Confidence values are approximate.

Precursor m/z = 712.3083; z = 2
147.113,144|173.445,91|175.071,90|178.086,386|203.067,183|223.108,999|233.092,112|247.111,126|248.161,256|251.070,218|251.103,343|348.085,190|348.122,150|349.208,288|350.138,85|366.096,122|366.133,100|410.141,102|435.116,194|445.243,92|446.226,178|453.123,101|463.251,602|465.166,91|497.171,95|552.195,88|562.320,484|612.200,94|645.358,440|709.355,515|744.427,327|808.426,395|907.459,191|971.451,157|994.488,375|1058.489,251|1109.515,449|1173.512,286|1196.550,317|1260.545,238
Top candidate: YSDSM[Dioxidation]VM[Oxidation]VNTTK
Confidence: 90%
Lower-ranked matches: -
PTMs: dioxidation on M5 and oxidation on M7; Chemical formula: C57H94N14O24S2; Intensity explained: 90%; Cleavages seen: 11 of 11; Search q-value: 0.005; Order not fixed by the main ion series: none
Ions assigned: y1 147.113, SD-CO internal 175.071, SD internal 203.067, a2 223.108, b2-H2O 233.092, VM[Oxidation] internal 247.111, y2 248.161, SM[Dioxidation] internal 251.070, b2 251.103, DSM[Dioxidation]-H2O internal 348.085, b3-H2O 348.122, y3 349.208, SM[Dioxidation]V internal 350.138, DSM[Dioxidation] internal 366.096, b3 366.133, M[Dioxidation]VM[Oxidation] internal 410.141, y4-H2O 445.243, y4-NH3 446.226, y4 463.251, DSM[Dioxidation]V internal 465.166, SM[Dioxidation]VM[Oxidation] internal 497.171, y5 562.320, y6-CH4SO 645.358, y6 709.355, y7-CH4SO 744.427, y7 808.426, y8-CH4SO 907.459, y8 971.451, y9-CH4SO 994.488, y9 1058.489, y10-CH4SO 1109.515, y10 1173.512, y11-CH4SO 1196.550, y11 1260.545

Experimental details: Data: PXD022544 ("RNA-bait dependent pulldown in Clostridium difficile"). Sample source (organism): Clostridioides difficile 630. The sample: strain: 630; material: cell lysate; extract: RNA-bait pull-down eluate (streptavidin beads). Digestion: trypsin. How were the spectra acquired? On Orbitrap Fusion, using HCD.